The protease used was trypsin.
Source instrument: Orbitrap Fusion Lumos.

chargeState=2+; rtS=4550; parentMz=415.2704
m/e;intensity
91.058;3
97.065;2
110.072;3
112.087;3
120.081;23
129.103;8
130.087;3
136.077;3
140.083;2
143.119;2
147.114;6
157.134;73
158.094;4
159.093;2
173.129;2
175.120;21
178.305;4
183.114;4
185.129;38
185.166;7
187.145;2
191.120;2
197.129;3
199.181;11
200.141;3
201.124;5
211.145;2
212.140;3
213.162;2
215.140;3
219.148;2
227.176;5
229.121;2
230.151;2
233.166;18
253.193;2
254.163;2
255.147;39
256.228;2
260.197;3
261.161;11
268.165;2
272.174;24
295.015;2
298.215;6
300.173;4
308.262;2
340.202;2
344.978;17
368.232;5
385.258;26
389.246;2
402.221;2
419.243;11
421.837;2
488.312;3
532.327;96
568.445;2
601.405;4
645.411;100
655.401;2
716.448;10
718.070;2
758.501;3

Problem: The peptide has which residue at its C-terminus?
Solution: Residue: arginine (R).

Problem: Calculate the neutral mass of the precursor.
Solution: Take the m/z, subtract 1.00728, multiply what remains by 2, and you get 828.526 Da.

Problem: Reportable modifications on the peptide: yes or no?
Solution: No, nothing to report.

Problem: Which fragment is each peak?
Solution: 112.09 [imm. R-NH3]; 120.08 [imm. F]; 157.13 [a2+]; 158.09 [y1-NH3+]; 175.12 [y1+]; 185.13 [b2+]; 199.18 [internal-LL-CO]; 211.15 [internal-LP]; 227.18 [internal-LL]; 233.17 [internal-LF-CO]; 254.16 [y2-H2O+]; 255.15 [y2-NH3+]; 261.16 [internal-LF]; 272.17 [y2+]; 298.22 [b3+]; 368.23 [y3-NH3+]; 385.26 [y3+]; 532.33 [y4+]; 645.41 [y5+]; 758.50 [y6+]

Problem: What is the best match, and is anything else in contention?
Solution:
#1 ALLFLPR (prob. 99%)

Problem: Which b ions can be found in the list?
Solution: b2 and b3.

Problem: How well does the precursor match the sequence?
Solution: Theoretical m/z = 415.2684, thus error = +4.9 ppm.

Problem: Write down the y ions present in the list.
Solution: y1, y2, y3, y4, y5 and y6.

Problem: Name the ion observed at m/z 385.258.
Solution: The m/z 385.258 peak is y3+, meaning the last 3 residues (LPR), charge 1+.